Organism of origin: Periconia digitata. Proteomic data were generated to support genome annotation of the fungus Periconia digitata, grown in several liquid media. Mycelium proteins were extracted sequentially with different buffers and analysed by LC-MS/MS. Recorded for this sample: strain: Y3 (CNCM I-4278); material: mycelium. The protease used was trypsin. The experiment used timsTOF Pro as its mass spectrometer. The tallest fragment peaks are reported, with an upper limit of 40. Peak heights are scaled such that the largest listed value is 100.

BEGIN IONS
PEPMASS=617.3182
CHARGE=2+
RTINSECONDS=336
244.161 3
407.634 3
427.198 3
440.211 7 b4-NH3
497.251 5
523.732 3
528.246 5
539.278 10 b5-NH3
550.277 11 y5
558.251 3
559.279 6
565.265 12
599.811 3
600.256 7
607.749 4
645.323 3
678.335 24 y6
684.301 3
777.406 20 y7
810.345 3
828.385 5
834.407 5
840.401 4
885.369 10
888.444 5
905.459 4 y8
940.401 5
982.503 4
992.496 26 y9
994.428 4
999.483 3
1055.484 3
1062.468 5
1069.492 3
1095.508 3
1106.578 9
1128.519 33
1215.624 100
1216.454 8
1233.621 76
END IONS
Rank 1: QLSQVQSQTSK, 0.99
Theoretical neutral mass: 1232.6361 Da | Precursor mass error: -11.5 ppm | Matched intensity: 23% | Bond coverage: 5 of 10 | Protein: M protein repeat protein (PDIGIT_LOCUS5350, A0A9W4XHY7) | Protein's organism: Periconia digitata | Precursor neutral mass: 1232.622 Da | Residues the ladder does not order: Q1-L2, S7-K11